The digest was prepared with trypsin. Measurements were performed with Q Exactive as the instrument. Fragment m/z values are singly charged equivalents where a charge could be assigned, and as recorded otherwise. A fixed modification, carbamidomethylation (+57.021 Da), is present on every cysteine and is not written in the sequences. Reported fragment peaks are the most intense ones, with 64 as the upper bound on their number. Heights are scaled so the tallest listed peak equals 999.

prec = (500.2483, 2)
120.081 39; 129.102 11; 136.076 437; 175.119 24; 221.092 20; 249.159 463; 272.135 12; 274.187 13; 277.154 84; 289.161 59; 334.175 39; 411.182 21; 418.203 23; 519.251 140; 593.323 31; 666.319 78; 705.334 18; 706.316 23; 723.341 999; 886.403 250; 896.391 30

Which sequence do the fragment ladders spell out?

At charge 2+, a precursor m/z of 500.2483 gives a neutral mass of 998.482 Da.

We read the y series from the C-terminus, starting from water plus a proton (19.018):
y1 175.119: +156.101 = R
y2 289.161: +114.042 = N
y3 418.203: +129.042 = E
y4 519.251: +101.048 = T
y5 666.319: +147.068 = F
y6 723.341: +57.022 = G
y7 886.403: +163.062 = Y
Going from the last y ion to the whole peptide (MH+): 113.09 = L/I

Reading the b ions from the N-terminus, with a proton (1.007) as the start:
b2 277.154: +276.147 = maybe L/I + Y; order not shown
b3 334.175: +57.021 = G

Spectrum assigned to LYGFTENR (calc. 998.482 Da). Note that the steps do not separate L from I.

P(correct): 0.99
Fragment matches:
- y1, 175.119
- y2, 289.161
- y3, 418.203
- y4, 519.251
- y5, 666.319
- y6, 723.341
- y7, 886.403
- b2, 277.154
- b3, 334.175
- y2-NH3, 272.135
- y6-H2O, 705.334
- y6-NH3, 706.316
- a2, 249.159
- int(YG), 221.092
- imm(F), 120.081
- imm(Y), 136.076